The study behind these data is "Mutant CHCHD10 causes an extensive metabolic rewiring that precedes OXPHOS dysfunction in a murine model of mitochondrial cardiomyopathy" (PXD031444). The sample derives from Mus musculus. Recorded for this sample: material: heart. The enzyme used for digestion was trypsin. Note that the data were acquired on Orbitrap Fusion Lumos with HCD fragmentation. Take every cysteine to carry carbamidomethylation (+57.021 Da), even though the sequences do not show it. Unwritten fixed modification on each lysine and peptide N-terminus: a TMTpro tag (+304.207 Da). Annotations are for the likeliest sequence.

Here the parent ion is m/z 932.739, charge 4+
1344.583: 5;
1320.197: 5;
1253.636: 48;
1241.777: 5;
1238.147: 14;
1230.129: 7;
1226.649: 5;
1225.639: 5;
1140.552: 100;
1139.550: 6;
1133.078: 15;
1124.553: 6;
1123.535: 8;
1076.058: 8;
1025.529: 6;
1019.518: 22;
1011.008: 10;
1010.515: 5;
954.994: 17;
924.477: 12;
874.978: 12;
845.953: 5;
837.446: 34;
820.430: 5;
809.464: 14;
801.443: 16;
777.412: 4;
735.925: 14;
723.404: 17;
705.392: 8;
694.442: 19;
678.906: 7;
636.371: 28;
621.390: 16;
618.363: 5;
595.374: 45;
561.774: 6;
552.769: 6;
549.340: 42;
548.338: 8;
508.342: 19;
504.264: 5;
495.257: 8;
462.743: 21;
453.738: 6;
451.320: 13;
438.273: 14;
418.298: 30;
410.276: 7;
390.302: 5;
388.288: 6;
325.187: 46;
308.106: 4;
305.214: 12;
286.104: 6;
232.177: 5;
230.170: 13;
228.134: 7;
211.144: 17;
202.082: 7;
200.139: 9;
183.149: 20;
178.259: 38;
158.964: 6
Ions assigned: {"internal LP-CO": 183.149, "internal LN-CO": 200.139, "internal SN": 202.082, "internal LP": 211.144, "internal LN": 228.134, "tag ion": 305.214, "internal CF": 308.106, "internal PLN": 325.187, "a1": 390.302, "b1": 418.298, "internal LPLN": 438.273, "y1": 451.320, "y2": 508.342, "internal DK": 548.338, "b2": 549.340, "y3": 595.374, "b3-H2O": 618.363, "y6 2+": 621.390, "b3": 636.371, "y7 2+": 678.906, "y4": 694.442, "b4-H2O": 705.392, "b4": 723.404, "y8 2+": 735.925, "internal NDKD": 777.412, "y9 2+": 801.443, "y5": 809.464, "b5": 837.446, "y10 2+": 874.978, "b6": 924.477, "y11 2+": 954.994, "y12-H2O 2+": 1010.515, "y12-NH3 2+": 1011.008, "y12 2+": 1019.518, "b7": 1025.529, "y13 2+": 1076.058, "b8-NH3": 1123.535, "y14 2+": 1133.078, "b8": 1140.552, "a9": 1225.639, "a9 iso1": 1226.649, "y16 2+": 1238.147, "y6": 1241.777, "b9": 1253.636}
Proposed peptides:
  LMSSNSTDLPLNIECFMNDKDVSGK, probability 99%
Formula: C141[13C]21H266N34[15N]6O52S3
Theoretical neutral mass: 3726.9089 Da
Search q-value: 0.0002
Protein match: Heat shock protein 105 kDa (Hsph1, Q61699)
Order taken from the database: P10-L11